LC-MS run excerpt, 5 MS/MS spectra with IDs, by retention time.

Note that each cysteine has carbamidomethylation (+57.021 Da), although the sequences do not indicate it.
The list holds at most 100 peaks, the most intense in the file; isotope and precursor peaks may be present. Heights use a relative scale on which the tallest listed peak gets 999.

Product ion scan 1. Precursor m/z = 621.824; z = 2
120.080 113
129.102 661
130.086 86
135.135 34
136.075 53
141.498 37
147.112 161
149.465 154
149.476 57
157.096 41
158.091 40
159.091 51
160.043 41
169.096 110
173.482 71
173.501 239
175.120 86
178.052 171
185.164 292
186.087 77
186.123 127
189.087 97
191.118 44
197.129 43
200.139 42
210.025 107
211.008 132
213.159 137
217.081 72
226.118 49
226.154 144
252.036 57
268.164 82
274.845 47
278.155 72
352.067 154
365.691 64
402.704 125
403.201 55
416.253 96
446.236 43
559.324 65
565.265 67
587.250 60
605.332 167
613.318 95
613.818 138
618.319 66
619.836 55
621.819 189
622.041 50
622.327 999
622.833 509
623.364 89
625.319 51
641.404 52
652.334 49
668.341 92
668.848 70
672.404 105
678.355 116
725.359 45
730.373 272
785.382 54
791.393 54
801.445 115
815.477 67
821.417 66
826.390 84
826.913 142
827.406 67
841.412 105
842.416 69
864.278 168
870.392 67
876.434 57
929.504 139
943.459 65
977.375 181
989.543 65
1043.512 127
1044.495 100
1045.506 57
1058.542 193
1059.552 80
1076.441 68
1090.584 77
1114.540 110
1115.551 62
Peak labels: 147.112 = y1; 278.155 = y2; 565.265 = y5; 678.355 = y6; 841.412 = y7; 1043.512 = y9; 1114.540 = y10; 200.139 = b2; 129.102 = y1-H2O; 130.086 = y1-NH3; 876.434 = b8-H2O; 613.318 = precursor-NH3 2+; 621.819 = precursor 2+; 136.075 = immonium Y; 613.818 = precursor-NH3 2+ iso1; 842.416 = y7 iso1; 1115.551 = y10 iso1
Candidate: KATTYLSEAMK, probable, 90%
Species: Mus musculus

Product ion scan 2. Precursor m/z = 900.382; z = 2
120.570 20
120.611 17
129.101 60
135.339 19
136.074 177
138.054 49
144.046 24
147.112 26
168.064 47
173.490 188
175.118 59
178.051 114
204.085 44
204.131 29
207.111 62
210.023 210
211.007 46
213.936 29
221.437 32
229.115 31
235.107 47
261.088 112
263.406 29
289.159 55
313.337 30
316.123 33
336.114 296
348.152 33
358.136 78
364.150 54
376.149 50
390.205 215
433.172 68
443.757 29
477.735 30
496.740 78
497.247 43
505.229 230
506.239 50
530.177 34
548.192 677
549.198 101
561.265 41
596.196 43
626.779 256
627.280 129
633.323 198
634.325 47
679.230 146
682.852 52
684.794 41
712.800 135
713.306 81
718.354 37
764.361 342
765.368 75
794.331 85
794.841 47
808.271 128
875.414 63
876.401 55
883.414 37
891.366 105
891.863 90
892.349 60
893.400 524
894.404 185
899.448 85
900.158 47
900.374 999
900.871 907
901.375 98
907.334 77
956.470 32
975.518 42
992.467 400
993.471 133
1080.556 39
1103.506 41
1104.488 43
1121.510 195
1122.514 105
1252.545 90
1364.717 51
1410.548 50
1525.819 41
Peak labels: 175.118 = y1; 289.159 = y2; 390.205 = y3; 505.229 = y4; 633.323 = y5; 764.361 = y6; 893.400 = y7; 992.467 = y8; 496.740 = y8 2+; 1121.510 = y9; 561.265 = y9 2+; 1252.545 = y10; 626.779 = y10 2+; 712.800 = y12 2+; 794.331 = y13 2+; 376.149 = b3; 433.172 = b4; 548.192 = b5; 679.230 = b6; 808.271 = b7; 907.334 = b8; 1410.548 = b12; 1103.506 = y9-H2O; 1104.488 = y9-NH3; 358.136 = b3-H2O; 530.177 = b5-H2O; 348.152 = a3; 891.366 = precursor-H2O 2+; 900.374 = precursor 2+; 229.115 = internal EV; 261.088 = internal ME; 336.114 = internal YGD; 136.074 = immonium Y; 549.198 = b5 iso1; 627.280 = y10 2+ iso1; 634.325 = y5 iso1; 713.306 = y12 2+ iso1; 765.368 = y6 iso1; 891.863 = precursor-H2O 2+ iso1; 894.404 = y7 iso1; 900.871 = precursor 2+ iso1; 901.375 = precursor 2+ iso2; 993.471 = y8 iso1; 1122.514 = y9 iso1
Candidate: (pyro)-QTYGDMEVEMKDTNR, confident, 99%

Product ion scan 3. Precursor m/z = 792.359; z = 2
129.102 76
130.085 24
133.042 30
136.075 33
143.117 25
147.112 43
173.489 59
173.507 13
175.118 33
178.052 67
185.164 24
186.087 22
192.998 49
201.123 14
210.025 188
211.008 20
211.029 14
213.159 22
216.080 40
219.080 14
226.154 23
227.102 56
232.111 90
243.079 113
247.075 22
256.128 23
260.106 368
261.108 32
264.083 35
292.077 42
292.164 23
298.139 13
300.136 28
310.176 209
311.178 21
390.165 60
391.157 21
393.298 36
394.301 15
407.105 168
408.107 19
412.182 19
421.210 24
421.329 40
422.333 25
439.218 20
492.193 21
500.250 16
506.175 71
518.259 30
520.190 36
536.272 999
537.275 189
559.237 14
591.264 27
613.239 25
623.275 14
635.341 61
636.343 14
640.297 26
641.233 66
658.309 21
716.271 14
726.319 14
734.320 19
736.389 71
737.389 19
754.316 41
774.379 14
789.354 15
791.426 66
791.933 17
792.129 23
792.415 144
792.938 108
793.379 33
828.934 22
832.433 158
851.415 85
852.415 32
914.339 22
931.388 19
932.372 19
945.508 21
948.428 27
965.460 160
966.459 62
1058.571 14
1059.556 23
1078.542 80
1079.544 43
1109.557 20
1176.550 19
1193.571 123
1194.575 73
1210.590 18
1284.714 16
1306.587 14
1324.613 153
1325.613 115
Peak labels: 147.112 = y1; 310.176 = y2; 439.218 = y3; 536.272 = y4; 635.341 = y5; 736.389 = y6; 851.415 = y7; 965.460 = y8; 1078.542 = y9; 1193.571 = y10; 1324.613 = y11; 260.106 = b2; 506.175 = b4; 129.102 = y1-H2O; 130.085 = y1-NH3; 292.164 = y2-H2O; 421.210 = y3-H2O; 518.259 = y4-H2O; 948.428 = y8-NH3; 1176.550 = y10-NH3; 716.271 = b6-NH3; 232.111 = a2; 201.123 = internal TV; 219.080 = internal MD-CO; 227.102 = internal PE; 247.075 = internal MD; 264.083 = internal CM-CO; 292.077 = internal CM; 390.165 = internal PEY; 407.105 = internal CMD; 520.190 = internal CMDL; 133.042 = immonium C(cam); 136.075 = immonium Y; 261.108 = b2 iso1; 311.178 = y2 iso1; 408.107 = internal CMD iso1; 537.275 = y4 iso1; 636.343 = y5 iso1; 737.389 = y6 iso1; 852.415 = y7 iso1; 966.459 = y8 iso1; 1079.544 = y9 iso1; 1194.575 = y10 iso1; 1325.613 = y11 iso1
Candidate: VCMDLNDTVPEYK, confident, 99%

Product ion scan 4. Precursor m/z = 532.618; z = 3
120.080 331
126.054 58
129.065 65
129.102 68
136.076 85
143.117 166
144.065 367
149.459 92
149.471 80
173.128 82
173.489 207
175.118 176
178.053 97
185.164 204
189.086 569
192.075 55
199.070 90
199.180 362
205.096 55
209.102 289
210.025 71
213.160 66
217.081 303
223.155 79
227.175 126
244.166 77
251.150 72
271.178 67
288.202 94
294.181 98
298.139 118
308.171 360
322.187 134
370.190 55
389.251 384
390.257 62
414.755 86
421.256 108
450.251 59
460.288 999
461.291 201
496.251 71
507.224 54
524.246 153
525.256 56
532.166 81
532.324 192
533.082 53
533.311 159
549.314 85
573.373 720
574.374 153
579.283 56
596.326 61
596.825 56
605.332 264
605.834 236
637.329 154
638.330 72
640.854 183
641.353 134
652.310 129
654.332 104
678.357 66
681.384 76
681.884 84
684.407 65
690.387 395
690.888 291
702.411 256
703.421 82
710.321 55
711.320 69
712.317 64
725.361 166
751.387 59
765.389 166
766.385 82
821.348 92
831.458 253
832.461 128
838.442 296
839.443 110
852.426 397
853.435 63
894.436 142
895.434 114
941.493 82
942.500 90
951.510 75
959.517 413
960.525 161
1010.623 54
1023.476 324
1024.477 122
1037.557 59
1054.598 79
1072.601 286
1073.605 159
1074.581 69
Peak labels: 175.118 = y1; 288.202 = y2; 389.251 = y3; 460.288 = y4; 573.373 = y5; 702.411 = y6; 831.458 = y7; 959.517 = y8; 1072.601 = y9; 605.332 = y10 2+; 640.854 = y11 2+; 690.387 = y12 2+; 217.081 = b2; 524.246 = b5; 637.329 = b6; 765.389 = b7; 894.436 = b8; 1023.476 = b9; 271.178 = y2-NH3; 684.407 = y6-H2O; 1054.598 = y9-H2O; 596.326 = y10-H2O 2+; 681.384 = y12-H2O 2+; 199.070 = b2-H2O; 298.139 = b3-H2O; 189.086 = a2; 496.251 = a5; 209.102 = internal AH; 223.155 = internal HI-CO; 251.150 = internal HI; 308.171 = internal VAH; 322.187 = internal AHI; 421.256 = internal VAHI; 390.257 = y3 iso1; 461.291 = y4 iso1; 574.374 = y5 iso1; 596.825 = y10-H2O 2+ iso1; 605.834 = y10 2+ iso1; 638.330 = b6 iso1; 641.353 = y11 2+ iso1; 681.884 = y12-H2O 2+ iso1; 690.888 = y12 2+ iso1; 703.421 = y6 iso1; 766.385 = b7 iso1; 832.461 = y7 iso1; 895.434 = b8 iso1; 960.525 = y8 iso1; 1024.477 = b9 iso1; 1073.605 = y9 iso1
Candidate: DTVAHIQEELATLR, confident, 99%

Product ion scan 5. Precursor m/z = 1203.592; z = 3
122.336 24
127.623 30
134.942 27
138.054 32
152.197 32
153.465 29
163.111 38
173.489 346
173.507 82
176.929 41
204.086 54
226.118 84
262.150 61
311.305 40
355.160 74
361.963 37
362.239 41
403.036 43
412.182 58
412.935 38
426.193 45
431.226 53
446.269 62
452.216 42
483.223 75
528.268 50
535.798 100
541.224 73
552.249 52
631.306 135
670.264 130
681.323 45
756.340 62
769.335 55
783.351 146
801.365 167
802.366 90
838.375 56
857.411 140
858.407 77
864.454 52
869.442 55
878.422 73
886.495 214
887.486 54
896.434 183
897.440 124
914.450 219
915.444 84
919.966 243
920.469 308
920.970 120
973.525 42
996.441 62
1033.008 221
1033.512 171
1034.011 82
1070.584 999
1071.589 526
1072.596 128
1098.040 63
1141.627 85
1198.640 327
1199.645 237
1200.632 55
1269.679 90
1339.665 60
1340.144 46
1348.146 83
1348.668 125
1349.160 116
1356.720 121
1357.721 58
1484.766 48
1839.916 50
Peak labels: 262.150 = y2; 446.269 = y4; 886.495 = y8; 973.525 = y9; 1070.584 = y10; 535.798 = y10 2+; 1141.627 = y11; 1198.640 = y12; 1269.679 = y13; 1356.720 = y14; 1484.766 = y16; 919.966 = y19 2+; 1033.008 = y21 2+; 1348.146 = y27 2+; 801.365 = b8; 914.450 = b9; 1339.665 = y14-NH3; 426.193 = b5-H2O; 541.224 = b6-H2O; 670.264 = b7-H2O; 783.351 = b8-H2O; 896.434 = b9-H2O; 226.118 = internal PQ; 355.160 = internal EPQ; 412.182 = internal PQEG; 431.226 = internal PLGY; 452.216 = internal PEPQ; 631.306 = internal PLGYAE; 802.366 = b8 iso1; 897.440 = b9-H2O iso1; 920.469 = y19 2+ iso1; 920.970 = y19 2+ iso2; 1033.512 = y21 2+ iso1; 1034.011 = y21 2+ iso2; 1071.589 = y10 iso1; 1072.596 = y10 iso2; 1199.645 = y12 iso1; 1357.721 = y14 iso1
Candidate: EGSLGDELLPLGYAEPEPQEGASAGAPSPTLELASR, probable, 90%
Species: Mus musculus

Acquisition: Sample organism: Mus musculus. The protein sample was treated with trypsin for digestion. Setup: Orbitrap Fusion Lumos, HCD.